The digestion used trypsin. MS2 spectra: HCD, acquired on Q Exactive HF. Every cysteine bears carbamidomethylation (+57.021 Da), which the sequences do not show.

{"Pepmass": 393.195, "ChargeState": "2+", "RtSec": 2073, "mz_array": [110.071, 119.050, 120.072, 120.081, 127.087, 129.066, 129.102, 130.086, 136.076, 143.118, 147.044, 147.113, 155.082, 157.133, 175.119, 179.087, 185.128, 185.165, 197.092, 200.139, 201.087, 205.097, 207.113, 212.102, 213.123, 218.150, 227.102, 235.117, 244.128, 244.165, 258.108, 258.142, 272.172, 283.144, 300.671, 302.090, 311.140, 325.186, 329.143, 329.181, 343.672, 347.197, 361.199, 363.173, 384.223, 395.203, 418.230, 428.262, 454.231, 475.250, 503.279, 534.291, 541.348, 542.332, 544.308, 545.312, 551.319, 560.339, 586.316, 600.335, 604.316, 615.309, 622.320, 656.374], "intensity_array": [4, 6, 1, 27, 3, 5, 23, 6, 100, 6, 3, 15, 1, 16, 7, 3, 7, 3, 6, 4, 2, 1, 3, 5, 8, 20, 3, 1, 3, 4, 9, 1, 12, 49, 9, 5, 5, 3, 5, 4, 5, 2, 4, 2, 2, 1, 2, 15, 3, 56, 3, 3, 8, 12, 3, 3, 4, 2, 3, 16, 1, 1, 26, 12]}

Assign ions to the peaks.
{"y1": 147.113, "y2": 218.150, "y3": 347.197, "y4": 418.230, "y5": 475.250, "y6": 622.320, "b2": 311.140, "y1-H2O": 129.102, "y1-NH3": 130.086, "y2-H2O": 200.139, "y3-H2O": 329.181, "a2": 283.144, "int. GA": 129.066, "int. AE": 201.087, "int. FG": 205.097, "int. GAE": 258.108, "int. GAEA": 329.143, "imm F": 120.081, "imm Y": 136.076}

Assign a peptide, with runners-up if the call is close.
YFGAEAK (very strong, 99%)

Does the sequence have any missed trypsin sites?
No, none.